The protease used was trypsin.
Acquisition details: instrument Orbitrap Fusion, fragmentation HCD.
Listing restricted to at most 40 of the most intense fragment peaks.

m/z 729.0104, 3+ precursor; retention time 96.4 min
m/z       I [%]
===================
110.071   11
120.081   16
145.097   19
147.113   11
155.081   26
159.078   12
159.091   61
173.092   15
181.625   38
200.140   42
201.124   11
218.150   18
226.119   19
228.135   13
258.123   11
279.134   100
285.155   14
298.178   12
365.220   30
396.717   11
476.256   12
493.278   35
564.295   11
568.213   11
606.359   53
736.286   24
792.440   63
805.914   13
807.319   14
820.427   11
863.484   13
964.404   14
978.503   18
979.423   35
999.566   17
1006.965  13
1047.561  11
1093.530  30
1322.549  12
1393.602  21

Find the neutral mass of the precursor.
M = (m/z − 1.00728) × 3 = 2184.009 Da.

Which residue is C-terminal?
It is lysine (K).

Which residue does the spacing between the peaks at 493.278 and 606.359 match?
The residue matching the gap of 113.081 is leucine or isoleucine (L/I), residue mass 113.084.

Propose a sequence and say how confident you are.
ATAPAHAEDDLDDAWLQFAK (confidence 99%)

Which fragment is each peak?
110.071 (Imm-H), 120.081 (Imm-F), 145.097 (a(2)), 147.113 (y(1)), 155.081 (b(2)-18), 159.091 (Imm-W), 173.092 (b(2)), 200.140 (y(2)-18), 201.124 (y(2)-17), 218.150 (y(2)), 226.119 (b(3)-18), 258.123 (int(AW)), 365.220 (y(3)), 476.256 (y(4)-17), 493.278 (y(4)), 606.359 (y(5)), 792.440 (y(6)), 863.484 (y(7)), 978.503 (y(8)), 979.423 (b(10)), 1006.965 (y(18)^2+), 1093.530 (y(9)), 1322.549 (b(13)), 1393.602 (b(14))

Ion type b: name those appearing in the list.
b2, b10, b13 and b14.

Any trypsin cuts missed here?
None present.

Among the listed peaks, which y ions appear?
y1, y2, y3, y4, y5, y6, y7, y8, y9 and y18.

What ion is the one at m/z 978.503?
m/z 978.503 = y(8); the last 8 residues (DAWLQFAK), charge 1+.